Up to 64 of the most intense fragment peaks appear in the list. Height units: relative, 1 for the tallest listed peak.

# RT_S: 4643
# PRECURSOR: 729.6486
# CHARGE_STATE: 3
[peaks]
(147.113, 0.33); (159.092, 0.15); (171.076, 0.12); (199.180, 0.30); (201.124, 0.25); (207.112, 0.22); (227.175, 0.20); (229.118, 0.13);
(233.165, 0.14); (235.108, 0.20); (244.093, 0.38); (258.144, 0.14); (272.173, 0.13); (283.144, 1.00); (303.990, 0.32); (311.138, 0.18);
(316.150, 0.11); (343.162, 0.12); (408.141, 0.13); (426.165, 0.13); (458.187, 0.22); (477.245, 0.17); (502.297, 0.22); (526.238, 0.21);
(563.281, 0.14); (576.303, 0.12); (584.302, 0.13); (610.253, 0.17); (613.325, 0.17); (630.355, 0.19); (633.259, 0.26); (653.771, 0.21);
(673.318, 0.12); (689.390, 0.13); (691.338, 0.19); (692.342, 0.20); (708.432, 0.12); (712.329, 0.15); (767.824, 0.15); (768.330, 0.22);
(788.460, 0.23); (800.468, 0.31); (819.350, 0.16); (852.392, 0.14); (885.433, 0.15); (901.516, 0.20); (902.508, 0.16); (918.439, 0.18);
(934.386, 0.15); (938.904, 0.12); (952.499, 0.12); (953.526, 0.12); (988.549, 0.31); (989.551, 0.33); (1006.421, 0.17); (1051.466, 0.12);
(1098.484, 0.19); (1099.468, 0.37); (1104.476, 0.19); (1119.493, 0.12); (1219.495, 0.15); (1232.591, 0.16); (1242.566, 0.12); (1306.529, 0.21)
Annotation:
| m/z | ion |
|---|---|
| 147.113 | y1 +K |
| 633.259 | y5 |
| 819.350 | y6 +W |
| 1104.476 | y9 +GLD |
| 1219.495 | y10 +N(deam) |
| 610.253 | y10(2+) |
| 1306.529 | y11 +S |
| 653.771 | y11(2+) |
| 767.824 | y13(2+) +DI |
| 938.904 | y16(2+) +DQV |
| 311.138 | b2 +YF |
| 426.165 | b3 +D |
| 768.330 | b6 +QVD |
| 283.144 | a2 |
| 316.150 | int DIS |
| 343.162 | int DQV |
| 458.187 | int DQVD |
| 159.092 | imm(W) |
Best candidate: YFDQVDISN(deam)GLDWSM(ox)DHK
Confidence in the match: 95%
Mods: deamidation on N9 and oxidation on M15 | Chemical formula: C96H135N23O34S | Mass error: -1.0 ppm | Share of listed intensity explained: 32% | Backbone bonds with an ion: 10 of 17 | From protein: Regucalcin (RGN, Q9TTJ5) | Protein positions: 146-163 | Neutral mass: 2185.924 Da

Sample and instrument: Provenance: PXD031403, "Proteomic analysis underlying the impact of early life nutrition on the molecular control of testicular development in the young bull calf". The sample was sourced from Bos taurus. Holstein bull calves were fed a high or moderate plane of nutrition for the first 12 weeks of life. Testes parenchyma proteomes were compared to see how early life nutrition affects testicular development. Experimental condition: material: testes parenchyma. The peptides come from proteins digested with trypsin. The mass spectrometer used was Q Exactive, with HCD as the fragmentation method.